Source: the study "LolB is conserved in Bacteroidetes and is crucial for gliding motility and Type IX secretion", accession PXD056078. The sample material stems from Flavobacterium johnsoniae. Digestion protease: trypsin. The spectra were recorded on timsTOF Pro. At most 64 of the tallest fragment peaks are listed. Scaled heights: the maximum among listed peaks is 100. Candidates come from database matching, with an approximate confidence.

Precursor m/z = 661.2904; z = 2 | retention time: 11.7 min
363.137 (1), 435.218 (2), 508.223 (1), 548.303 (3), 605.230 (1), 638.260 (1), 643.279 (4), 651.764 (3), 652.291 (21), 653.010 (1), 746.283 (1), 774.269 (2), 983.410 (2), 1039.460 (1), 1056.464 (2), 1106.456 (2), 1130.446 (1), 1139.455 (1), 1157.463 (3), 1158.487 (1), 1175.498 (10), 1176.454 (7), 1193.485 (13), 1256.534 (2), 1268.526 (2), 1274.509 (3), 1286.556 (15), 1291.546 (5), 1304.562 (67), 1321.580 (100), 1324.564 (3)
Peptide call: QHNQDLINSSK, carrying a calcium ion in place of two protons (+37.947 Da) at an undetermined site
Confidence in the match: 0.75
Not ruled out: other (prob. 0.25)
Precursor neutral mass: 1320.566 Da
Fragment annotation: b3-NH3 363.137; y4 435.218; b4 508.223; y5 548.303; parent-H2O++ 652.291; a6 746.283; b6 774.269; b8-H2O 983.410; y9 1056.464; b10-H2O 1157.463; b10 1175.498; parent 1321.580